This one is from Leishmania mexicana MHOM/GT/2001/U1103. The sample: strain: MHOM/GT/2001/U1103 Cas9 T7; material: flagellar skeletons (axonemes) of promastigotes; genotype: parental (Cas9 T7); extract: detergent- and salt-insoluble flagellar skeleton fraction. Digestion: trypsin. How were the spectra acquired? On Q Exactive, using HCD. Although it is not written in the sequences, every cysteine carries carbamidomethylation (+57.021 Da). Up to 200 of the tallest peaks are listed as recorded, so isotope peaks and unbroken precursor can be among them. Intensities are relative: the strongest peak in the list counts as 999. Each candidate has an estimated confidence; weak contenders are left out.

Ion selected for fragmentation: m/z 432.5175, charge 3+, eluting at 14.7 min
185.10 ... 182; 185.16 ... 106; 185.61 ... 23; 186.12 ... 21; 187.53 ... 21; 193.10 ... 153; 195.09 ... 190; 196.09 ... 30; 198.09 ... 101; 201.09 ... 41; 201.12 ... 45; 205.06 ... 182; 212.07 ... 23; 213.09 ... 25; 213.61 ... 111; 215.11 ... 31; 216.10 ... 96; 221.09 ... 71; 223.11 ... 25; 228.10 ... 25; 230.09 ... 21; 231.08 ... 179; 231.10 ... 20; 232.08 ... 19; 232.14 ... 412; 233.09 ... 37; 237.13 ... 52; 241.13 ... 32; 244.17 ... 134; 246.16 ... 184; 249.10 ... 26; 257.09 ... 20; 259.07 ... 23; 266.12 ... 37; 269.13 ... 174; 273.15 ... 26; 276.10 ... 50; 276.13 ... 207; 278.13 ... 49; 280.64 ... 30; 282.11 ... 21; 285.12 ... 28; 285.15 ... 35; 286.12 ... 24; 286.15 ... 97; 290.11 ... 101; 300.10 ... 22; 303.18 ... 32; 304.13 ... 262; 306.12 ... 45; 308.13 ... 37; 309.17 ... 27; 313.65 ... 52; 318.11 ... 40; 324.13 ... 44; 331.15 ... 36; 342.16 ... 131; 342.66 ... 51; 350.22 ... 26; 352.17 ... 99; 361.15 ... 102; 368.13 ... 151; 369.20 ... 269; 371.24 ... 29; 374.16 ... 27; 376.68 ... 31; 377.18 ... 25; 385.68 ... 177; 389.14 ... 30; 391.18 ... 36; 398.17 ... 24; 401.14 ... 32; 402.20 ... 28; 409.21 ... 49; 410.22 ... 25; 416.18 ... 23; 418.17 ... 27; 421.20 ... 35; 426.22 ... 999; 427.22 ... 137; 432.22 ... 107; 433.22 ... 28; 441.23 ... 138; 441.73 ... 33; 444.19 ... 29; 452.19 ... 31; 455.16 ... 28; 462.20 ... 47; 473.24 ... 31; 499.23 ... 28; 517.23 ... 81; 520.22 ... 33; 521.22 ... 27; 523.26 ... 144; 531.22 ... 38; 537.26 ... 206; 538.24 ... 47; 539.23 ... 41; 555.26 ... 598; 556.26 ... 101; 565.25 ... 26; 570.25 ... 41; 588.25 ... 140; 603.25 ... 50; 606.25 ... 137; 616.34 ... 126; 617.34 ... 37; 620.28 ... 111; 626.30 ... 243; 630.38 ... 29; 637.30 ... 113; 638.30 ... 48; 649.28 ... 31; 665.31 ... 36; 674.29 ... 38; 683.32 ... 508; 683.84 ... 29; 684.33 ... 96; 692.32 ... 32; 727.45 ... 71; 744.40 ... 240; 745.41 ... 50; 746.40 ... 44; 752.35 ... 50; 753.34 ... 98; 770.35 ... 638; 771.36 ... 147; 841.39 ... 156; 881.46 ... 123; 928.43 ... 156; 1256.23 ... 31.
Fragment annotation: 185.10 y(3)²⁺; 185.61 y(3)²⁺ isotope; 193.10 int GY-CO; 195.09 int GH; 196.09 int GH isotope; 198.09 int ASG-H2O; 201.09 int AE; 205.06 b(2); 213.61 y(4)²⁺; 215.11 y(2)-NH3; 216.10 int ASG; 221.09 int GY; 232.14 y(2); 269.13 y(5)-H2O²⁺; 278.13 y(5)²⁺; 304.13 b(3)-CH4SO; 306.12 int EGH-H2O; 313.65 y(6)²⁺; 324.13 int EGH; 342.16 y(7)²⁺; 342.66 y(7)²⁺ isotope; 352.17 y(3)-NH3; 368.13 b(3); 369.20 y(3); 376.68 y(8)-H2O²⁺; 377.18 y(8)-H2O²⁺ isotope; 385.68 y(8)²⁺; 421.20 y(9)²⁺; 426.22 y(4); 427.22 y(4) isotope; 455.16 b(4); 462.20 b(5)-CH4SO; 537.26 y(5)-H2O; 538.24 y(5)-NH3; 555.26 y(5); 556.26 y(5) isotope; 606.25 b(7)-CH4SO; 626.30 y(6); 665.31 y(7)-H2O; 683.32 y(7); 684.33 y(7) isotope; 752.35 y(8)-H2O; 770.35 y(8); 771.36 y(8) isotope; 841.39 y(9); 928.43 y(10)
Top candidate: M[+15.9949]GYSASGAEGHGR (confidence 99%)
Elemental formula: C51H78N18O20S
Calculated mass: 1294.5360 Da
Mass error: -4.1 ppm
Bonds covered: 10 of 12
Organism: Leishmania mexicana
Neutral mass: 1294.531 Da
Order not fixed by the main ion series: M1-G2, G12-R13